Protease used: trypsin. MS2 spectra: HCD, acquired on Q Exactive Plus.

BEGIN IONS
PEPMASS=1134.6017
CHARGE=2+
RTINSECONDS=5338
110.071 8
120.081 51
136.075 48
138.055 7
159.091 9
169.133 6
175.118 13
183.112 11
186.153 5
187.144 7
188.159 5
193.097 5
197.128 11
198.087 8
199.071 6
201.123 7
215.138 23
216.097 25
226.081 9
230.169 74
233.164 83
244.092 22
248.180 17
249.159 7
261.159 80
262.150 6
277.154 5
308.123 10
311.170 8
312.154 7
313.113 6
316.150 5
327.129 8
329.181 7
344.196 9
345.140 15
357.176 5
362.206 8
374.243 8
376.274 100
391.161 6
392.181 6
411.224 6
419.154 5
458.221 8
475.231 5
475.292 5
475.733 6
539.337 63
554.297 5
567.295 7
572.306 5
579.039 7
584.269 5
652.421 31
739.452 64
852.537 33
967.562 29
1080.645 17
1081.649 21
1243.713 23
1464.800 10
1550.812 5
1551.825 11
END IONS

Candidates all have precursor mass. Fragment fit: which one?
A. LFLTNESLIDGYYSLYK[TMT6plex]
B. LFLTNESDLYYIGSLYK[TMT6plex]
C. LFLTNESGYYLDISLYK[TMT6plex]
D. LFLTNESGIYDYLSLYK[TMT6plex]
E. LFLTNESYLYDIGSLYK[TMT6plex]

C, peptide LFLTNESGYYLDISLYK[TMT6plex].

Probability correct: 99%
Assignments: 376.27: y1, 539.34: y2, 652.42: y3, 739.45: y4, 852.54: y5, 967.56: y6, 1080.65: y7, 1243.71: y8, 1550.81: y11, 261.16: b2, 374.24: b3, 475.29: b4, 572.31: b5-NH3, 233.16: a2, 183.11: IS-H2O internal, 187.14: LT-CO internal, 197.13: LT-H2O internal, 198.09: TN-H2O internal, 201.12: IS internal, 215.14: LT internal, 216.10: TN internal, 226.08: NE-H2O internal, 244.09: NE internal, 249.16: YL-CO internal, 277.15: YL internal, 308.12: SGY internal, 311.17: LTN-H2O internal, 316.15: DIS internal, 327.13: TNE-H2O internal, 329.18: LTN internal, 344.20: FLT-H2O internal, 345.14: TNE internal, 362.21: FLT internal, 392.18: YLD internal, 458.22: LTNE internal, 120.08: imm F, 136.08: imm Y, 230.17: tag ion, 1081.65: y7 iso1